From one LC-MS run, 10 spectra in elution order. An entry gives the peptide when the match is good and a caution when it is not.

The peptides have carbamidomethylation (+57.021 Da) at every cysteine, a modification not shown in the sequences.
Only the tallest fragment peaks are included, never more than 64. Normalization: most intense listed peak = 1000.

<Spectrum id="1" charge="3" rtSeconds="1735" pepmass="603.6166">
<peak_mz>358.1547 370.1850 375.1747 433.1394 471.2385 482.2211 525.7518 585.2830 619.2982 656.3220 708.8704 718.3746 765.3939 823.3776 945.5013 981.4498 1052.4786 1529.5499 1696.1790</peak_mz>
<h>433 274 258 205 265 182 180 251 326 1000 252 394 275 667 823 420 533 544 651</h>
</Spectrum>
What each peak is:
y6: 823.3776
y8 +GT: 981.4498
y9 +A: 1052.4786
b3 +GHY: 358.1547
b4 +L: 471.2385
b5 +N: 585.2830
b6 +A: 656.3220
y8-18^2: 482.2211
b7-18^2: 370.1850
Best hit: GHYLNATAGTCE(me)EMIK, long shot; GHYLNATAGTCE(me)EMLK, long shot; GHYLNATAGTCEE(me)MIK, long shot
Neutral mass: 1807.828 Da

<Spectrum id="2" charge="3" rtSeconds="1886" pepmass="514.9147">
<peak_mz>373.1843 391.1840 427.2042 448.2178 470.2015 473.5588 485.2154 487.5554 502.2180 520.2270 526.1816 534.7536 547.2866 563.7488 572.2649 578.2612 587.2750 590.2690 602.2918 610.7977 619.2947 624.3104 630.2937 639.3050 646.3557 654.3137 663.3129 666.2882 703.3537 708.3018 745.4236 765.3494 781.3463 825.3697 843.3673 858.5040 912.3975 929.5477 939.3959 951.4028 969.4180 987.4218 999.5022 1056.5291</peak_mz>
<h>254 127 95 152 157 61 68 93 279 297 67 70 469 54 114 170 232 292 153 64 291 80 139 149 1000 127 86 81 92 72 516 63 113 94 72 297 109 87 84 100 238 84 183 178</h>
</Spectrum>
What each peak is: -
Best hit: no reliable match
Neutral mass: 1541.722 Da

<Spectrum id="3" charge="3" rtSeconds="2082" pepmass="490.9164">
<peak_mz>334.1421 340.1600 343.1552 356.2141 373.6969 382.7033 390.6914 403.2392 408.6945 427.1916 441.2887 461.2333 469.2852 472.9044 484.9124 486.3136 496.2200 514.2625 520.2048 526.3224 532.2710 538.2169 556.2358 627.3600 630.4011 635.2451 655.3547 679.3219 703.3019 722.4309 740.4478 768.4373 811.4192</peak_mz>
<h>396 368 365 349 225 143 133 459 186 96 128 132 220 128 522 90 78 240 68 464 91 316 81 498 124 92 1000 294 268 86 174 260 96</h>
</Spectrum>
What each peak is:
y3 +LD(al)R: 427.1916
y4 +E: 556.2358
y5 +F: 703.3019
y6^2 +I: 408.6945
b4: 469.2852
b6 +GE: 655.3547
b7 +I: 768.4373
y4-18: 538.2169
b9-17^2: 514.2625
a6: 627.3600
a7: 740.4478
p-18^3: 484.9124
Best hit: RAQLGEIFELDR with an aluminium ion in place of three protons (+23.958 Da) (unlocalised), toss-up
Neutral mass: 1469.727 Da

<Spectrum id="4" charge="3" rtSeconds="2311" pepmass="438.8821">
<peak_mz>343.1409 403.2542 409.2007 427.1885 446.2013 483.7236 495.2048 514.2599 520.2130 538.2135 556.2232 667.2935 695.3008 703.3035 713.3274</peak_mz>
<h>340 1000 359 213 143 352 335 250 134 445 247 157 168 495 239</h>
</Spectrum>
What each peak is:
y3 +LD(al)R: 427.1885
y4 +E: 556.2232
y5 +F: 703.3035
y4-18: 538.2135
Best hit: AQLGEIFELDR with an aluminium ion in place of three protons (+23.958 Da) (unlocalised), toss-up
Neutral mass: 1313.624 Da

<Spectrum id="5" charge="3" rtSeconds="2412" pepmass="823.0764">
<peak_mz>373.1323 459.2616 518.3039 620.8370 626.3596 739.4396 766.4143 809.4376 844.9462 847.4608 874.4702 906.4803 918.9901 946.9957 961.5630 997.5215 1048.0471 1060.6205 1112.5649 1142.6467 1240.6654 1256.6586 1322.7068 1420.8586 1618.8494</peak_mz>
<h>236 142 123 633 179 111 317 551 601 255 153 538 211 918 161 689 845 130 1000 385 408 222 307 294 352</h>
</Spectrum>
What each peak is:
y11: 1142.6467
y14^2 +WW(diox)A: 809.4376
y15^2 +A: 844.9462
y17^2 +GF: 946.9957
y18^2 +T: 997.5215
y19^2 +T: 1048.0471
y20^2 +E: 1112.5649
b3 +DQE: 373.1323
Best hit: DQETTGFAWW(diox)AGNARLINLSGK, long shot; DQETTGFAW(diox)WAGNARLINLSGK, long shot
The doubt is over which residue is modified.
Neutral mass: 2466.207 Da

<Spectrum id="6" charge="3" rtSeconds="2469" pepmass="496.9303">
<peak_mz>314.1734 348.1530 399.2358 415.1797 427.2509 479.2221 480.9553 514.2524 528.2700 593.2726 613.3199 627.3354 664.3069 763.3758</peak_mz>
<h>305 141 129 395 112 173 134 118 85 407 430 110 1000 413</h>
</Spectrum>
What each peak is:
y3 +NW(diox)K: 479.2221
y4 +N: 593.2726
y5 +A: 664.3069
y6 +V: 763.3758
b3 +VVD: 314.1734
b4 +L: 427.2509
b6 +AD: 613.3199
y2-17: 348.1530
Best hit: VVDLADIVANNW(diox)K, very likely
Modified residues: dioxidation on W12; Mass error: +4.7 ppm; Cleavages seen: 7 of 12; Neutral mass: 1487.769 Da

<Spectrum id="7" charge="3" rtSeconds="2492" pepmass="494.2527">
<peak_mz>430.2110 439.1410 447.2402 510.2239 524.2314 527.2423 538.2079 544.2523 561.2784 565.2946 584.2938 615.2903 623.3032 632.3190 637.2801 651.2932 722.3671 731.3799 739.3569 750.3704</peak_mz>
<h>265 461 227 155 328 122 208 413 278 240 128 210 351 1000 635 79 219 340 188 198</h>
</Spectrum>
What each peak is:
y3 +NWK: 447.2402
y4 +N: 561.2784
y5 +A: 632.3190
y6 +V: 731.3799
y10^2: 584.2938
b6: 637.2801
b7 +I: 750.3704
y3-17: 430.2110
y4-17: 544.2523
y5-17: 615.2903
a7: 722.3671
internal DLAD(al): 439.1410
Best hit: VVDLADIVANNWK + an aluminium ion in place of three protons (+23.958 Da) (site open), very likely
Neutral mass: 1479.736 Da

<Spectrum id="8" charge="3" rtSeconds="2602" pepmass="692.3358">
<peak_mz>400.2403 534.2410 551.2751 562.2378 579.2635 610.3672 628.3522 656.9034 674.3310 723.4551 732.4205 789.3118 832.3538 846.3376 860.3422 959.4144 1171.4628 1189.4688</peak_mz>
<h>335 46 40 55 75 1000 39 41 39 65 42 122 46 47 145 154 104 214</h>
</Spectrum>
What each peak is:
y5: 610.3672
y6 +I: 723.4551
b6: 789.3118
b7 +A: 860.3422
b8 +V: 959.4144
b10 +DD: 1189.4688
b10-18: 1171.4628
a7: 832.3538
Best hit: IYELMDAVDDYIPIPQR + an aluminium ion in place of three protons (+23.958 Da) (site open), toss-up
Neutral mass: 2073.986 Da

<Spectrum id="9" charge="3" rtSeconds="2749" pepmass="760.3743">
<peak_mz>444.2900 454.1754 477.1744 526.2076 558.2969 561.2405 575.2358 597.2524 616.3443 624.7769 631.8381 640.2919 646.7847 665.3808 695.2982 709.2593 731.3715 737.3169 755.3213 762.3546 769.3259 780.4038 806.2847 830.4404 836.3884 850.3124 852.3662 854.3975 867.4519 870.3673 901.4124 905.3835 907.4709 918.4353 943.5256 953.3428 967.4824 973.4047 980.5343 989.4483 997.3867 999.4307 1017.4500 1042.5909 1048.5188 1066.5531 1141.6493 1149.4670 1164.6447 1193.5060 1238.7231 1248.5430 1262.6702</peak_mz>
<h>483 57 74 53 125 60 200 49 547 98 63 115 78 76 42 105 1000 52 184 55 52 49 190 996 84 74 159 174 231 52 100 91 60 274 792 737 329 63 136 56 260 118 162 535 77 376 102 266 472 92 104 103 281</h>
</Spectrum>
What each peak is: -
Best hit: none found
Neutral mass: 2278.101 Da

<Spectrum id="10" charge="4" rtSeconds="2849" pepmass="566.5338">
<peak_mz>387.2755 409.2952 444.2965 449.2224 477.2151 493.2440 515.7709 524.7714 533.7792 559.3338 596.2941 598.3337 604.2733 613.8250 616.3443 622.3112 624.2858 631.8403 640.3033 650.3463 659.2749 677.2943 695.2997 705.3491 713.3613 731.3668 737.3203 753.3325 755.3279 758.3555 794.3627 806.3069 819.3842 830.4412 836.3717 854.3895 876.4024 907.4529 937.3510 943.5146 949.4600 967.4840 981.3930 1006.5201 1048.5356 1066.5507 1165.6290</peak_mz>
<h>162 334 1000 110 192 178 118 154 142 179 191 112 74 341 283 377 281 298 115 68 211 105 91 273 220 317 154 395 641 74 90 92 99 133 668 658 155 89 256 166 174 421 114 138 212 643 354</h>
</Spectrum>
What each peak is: -
Best hit: no reliable match
Neutral mass: 2262.106 Da

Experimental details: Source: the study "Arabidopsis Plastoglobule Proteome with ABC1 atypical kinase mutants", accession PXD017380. Source species: Arabidopsis thaliana. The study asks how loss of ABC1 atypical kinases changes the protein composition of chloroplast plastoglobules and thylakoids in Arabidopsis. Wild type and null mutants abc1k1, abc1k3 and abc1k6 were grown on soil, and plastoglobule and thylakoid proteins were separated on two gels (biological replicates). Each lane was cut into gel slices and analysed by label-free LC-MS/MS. Conditions of this sample: strain: Col-0; time: 2.5 weeks growth; medium: soil, 16 hour photoperiod. Digestion protease: trypsin. MS instrument: Q Exactive.